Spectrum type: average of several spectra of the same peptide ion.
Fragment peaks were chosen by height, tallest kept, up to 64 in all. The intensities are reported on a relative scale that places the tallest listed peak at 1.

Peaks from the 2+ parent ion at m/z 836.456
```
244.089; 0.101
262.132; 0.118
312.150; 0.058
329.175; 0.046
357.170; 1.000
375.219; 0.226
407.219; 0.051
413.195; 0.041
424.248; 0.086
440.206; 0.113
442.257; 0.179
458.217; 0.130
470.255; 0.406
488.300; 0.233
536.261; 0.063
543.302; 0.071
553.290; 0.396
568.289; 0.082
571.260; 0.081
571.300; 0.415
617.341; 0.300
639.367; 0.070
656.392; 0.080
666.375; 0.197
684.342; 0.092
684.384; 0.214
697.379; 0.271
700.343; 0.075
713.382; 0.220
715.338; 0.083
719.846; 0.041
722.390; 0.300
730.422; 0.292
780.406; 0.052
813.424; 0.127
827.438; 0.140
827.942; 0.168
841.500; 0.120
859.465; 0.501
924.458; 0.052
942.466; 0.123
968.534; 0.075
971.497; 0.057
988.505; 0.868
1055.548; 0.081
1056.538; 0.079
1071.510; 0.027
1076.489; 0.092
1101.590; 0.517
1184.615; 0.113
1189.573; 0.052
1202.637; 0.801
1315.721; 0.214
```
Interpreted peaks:
y3 +LDK	375.219
y4 +I	488.300
y5 +E	617.341
y6 +L	730.422
y7 +E	859.465
y8 +E	988.505
y9 +L	1101.590
y10 +T	1202.637
y11 +I	1315.721
y12++ +Q	722.390
b3 +IDQ	357.170
b4 +I	470.255
b5 +T	571.300
b6 +L	684.384
b7 +E	813.424
b8 +E	942.466
b9 +L	1055.548
b5-H2O	553.290
b6-H2O	666.375
b8-H2O	924.458
a3	329.175
a4	442.257
a5	543.302
a6	656.392
p-H2O++	827.438
internal-DQ	244.089
internal-DQIT	458.217
p-H2O++ isotope	827.942
b9 isotope	1056.538
Proposed sequence: IDQITLEELEILDK, probability 99%
Modifications: none; Calculated mass: 1670.8978 Da; Backbone bonds with an ion: 10 of 13; Order taken from the database: I1-D2, L12-K14

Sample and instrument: In terms of species, the sample is from Zea mays. The spectra were recorded with CID fragmentation.